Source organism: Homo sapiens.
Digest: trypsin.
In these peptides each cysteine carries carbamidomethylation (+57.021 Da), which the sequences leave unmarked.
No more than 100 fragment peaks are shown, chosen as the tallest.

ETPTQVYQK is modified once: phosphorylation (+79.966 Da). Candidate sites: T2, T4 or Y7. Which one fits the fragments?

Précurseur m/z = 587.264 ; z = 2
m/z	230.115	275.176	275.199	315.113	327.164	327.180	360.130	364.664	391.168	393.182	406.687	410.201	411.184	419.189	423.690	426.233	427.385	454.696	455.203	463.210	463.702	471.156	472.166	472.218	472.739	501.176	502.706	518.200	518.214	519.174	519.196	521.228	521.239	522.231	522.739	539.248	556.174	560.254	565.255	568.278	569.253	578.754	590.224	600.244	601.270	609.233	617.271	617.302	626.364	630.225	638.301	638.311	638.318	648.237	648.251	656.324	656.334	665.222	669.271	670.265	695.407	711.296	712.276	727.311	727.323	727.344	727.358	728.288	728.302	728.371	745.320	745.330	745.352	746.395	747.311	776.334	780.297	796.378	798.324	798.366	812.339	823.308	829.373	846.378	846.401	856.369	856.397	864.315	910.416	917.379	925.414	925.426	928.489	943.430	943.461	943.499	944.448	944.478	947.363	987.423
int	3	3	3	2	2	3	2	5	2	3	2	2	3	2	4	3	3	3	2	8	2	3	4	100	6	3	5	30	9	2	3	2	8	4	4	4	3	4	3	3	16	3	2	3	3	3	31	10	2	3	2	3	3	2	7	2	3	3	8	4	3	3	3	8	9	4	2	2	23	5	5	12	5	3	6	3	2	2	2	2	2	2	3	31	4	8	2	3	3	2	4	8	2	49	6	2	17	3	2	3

The modification resides on Y7; written in full, ETPTQVY[+79.9663]QK. y3 at 518.200, y4 at 617.271 and y5 at 745.330 will fit Y7 but will not fit T4. The observation of y7(2+) at 472.218, y6 at 846.378 and y7 at 943.430 is consistent with Y7 and inconsistent with T2.

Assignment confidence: firm, 99%
Ions assigned: 275.176 is y2; 518.200 is y3; 617.271 is y4; 745.330 is y5; 846.378 is y6; 423.690 is y6(2+); 943.430 is y7; 472.218 is y7(2+); 522.739 is y8(2+); 656.324 is b6; 501.176 is y3-NH3; 600.244 is y4-NH3; 728.302 is y5-NH3; 925.414 is y7-H2O; 463.210 is y7-H2O(2+); 463.702 is y7-NH3(2+); 411.184 is b4-H2O; 539.248 is b5-H2O; 638.311 is b6-H2O; 578.754 is p-NH3(2+); 230.115 is int(TQ); 426.233 is int(PTQV)